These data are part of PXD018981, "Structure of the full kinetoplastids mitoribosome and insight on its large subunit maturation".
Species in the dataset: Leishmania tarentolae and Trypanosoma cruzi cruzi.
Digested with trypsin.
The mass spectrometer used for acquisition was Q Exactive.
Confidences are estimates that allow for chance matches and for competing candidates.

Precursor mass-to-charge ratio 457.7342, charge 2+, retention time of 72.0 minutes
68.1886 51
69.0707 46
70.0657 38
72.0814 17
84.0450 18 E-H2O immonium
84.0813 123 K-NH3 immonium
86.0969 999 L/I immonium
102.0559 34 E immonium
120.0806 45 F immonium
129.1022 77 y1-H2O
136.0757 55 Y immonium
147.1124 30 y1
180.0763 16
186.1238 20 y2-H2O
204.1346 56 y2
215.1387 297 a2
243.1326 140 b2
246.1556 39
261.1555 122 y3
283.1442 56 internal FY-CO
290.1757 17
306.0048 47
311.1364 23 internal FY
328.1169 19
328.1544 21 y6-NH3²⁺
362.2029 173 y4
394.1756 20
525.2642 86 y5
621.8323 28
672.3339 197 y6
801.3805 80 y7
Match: IEFYTGGK (almost certain, 99%)
Formula: C43H63N9O13; Monoisotopic mass: 913.4545 Da; Mass error: -0.7 ppm; Explained intensity: 89%; Cleavages seen: 7 of 7; Residues the ladder does not order: none